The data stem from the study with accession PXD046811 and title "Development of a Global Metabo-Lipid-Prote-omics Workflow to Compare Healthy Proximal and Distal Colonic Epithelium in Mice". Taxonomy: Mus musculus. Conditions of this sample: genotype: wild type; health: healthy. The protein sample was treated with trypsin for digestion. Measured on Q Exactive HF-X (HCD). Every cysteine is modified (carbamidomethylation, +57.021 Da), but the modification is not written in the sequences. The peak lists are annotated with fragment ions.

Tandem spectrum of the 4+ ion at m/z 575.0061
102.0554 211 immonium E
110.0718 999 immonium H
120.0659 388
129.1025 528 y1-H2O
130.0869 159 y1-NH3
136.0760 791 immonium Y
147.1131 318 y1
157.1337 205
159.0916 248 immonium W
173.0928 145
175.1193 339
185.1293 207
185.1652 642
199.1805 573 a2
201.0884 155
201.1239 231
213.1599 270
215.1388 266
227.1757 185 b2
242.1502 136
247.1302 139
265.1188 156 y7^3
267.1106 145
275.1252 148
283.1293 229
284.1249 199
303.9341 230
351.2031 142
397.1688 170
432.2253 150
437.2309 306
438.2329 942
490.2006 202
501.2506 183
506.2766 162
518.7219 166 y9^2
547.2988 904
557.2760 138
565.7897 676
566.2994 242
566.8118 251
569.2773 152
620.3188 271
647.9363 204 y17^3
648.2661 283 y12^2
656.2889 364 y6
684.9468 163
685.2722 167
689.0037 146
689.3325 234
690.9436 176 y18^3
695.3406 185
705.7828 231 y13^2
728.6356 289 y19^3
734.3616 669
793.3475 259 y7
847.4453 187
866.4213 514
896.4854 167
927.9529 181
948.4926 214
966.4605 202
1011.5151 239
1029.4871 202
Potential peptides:
#1 LLEHHAWDSGDGWHGYSSDK: 90%
Molecular formula: C102H137N29O33
Monoisotopic mass: 2295.9934 Da
Precursor mass error: +0.8 ppm
Cleavages seen: 9 of 19
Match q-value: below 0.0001
Another precursor seems to contribute: EATLNNSLMR, 2+, precursor 574.79. Ions: y1 175.1193, b2 201.0884, y4 506.2766, y5 620.3188, y6 734.3616, y7 847.4453, y8 948.4926